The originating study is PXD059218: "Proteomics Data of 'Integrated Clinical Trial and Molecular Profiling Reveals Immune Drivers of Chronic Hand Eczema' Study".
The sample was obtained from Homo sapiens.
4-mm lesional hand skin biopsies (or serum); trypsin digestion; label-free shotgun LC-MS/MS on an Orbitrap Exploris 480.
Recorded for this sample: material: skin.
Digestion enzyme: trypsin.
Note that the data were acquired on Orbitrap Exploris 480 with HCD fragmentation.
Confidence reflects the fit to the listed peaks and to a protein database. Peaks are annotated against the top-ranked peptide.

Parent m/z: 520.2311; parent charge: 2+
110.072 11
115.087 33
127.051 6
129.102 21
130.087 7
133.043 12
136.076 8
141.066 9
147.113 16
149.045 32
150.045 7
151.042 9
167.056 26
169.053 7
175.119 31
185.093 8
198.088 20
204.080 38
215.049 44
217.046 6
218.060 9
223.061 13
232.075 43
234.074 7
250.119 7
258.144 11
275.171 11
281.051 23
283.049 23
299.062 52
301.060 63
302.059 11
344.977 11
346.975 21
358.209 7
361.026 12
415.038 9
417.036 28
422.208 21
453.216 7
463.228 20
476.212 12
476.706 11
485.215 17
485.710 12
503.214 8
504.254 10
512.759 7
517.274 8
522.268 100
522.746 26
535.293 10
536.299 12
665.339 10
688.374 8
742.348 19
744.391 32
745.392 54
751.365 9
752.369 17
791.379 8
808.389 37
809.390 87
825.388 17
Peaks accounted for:
| m/z | ion |
|---|---|
| 147.113 | y1 |
| 275.171 | y2 |
| 422.208 | y3 |
| 535.293 | y4 |
| 751.365 | y6 |
| 808.389 | y7 |
| 232.075 | b2 |
| 129.102 | y1-H2O |
| 130.087 | y1-NH3 |
| 258.144 | y2-NH3 |
| 358.209 | y3-CH4SO |
| 744.391 | y7-CH4SO |
| 204.080 | a2 |
| 133.043 | immonium C(cam) |
Shortlist: {"AC(+57.02)GSEIM(+15.99)QK": "99%"}
Calculated mass: 1038.4474 Da
Intensity explained: 21%
Bond coverage: 6 of 8
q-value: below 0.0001
From protein: Desmoplakin (DSP, P15924)
Protein positions: 1279-1287
Taxon: Homo sapiens
Precursor neutral mass: 1038.448 Da
Stretches of unproven order: A1-C2, S4-E5